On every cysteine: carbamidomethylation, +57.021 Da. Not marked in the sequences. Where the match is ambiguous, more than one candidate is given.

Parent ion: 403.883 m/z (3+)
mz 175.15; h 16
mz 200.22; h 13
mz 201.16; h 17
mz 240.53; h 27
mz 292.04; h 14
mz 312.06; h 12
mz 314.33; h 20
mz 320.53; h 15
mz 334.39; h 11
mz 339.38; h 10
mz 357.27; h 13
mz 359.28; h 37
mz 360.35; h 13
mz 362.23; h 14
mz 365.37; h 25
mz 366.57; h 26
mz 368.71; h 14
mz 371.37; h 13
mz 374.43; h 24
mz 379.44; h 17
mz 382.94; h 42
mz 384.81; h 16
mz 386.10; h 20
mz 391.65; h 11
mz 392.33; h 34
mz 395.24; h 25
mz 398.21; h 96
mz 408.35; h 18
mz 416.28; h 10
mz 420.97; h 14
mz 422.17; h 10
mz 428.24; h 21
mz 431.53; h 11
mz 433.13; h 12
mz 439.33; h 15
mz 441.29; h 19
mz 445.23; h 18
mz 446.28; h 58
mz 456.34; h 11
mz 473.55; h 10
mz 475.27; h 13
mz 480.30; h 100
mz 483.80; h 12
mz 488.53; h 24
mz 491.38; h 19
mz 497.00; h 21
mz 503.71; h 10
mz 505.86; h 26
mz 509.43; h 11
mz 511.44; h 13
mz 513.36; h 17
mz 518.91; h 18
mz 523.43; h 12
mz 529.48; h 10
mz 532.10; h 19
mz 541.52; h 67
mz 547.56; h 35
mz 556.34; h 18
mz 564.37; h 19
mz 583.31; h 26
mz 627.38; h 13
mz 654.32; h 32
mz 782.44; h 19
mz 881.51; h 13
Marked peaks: y1 +R (175.15); y3 +PS (359.28); y4 +S (446.28); y5 +H (583.31); y6 +A (654.32); y7 +Q (782.44); y7^2 (391.65); y8 +V (881.51); y8^2 (441.29); y9^2 +E (505.86); y10^2 +A (541.52); b2 +KA (200.22); b4 +EV (428.24); b5 +Q (556.34); b6 +A (627.38); b6^2 (314.33); b7^2 +H (382.94); parent-H2O^3 (398.21)
Proposed peptide: KAEVQAHSPSR, probability 0.99
Mods: none
Share of listed intensity explained: 39%
Cleavages seen: 9 of 10
From protein: Microtubule-associated protein (MAP2, A0A6J0SJ26)

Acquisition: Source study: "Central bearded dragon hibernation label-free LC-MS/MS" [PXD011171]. The material is from Pogona vitticeps. Cleavage enzyme: trypsin. Which instrument? Orbitrap Fusion Lumos. Low-resolution MS/MS; allow 0.5 m/z on fragment masses.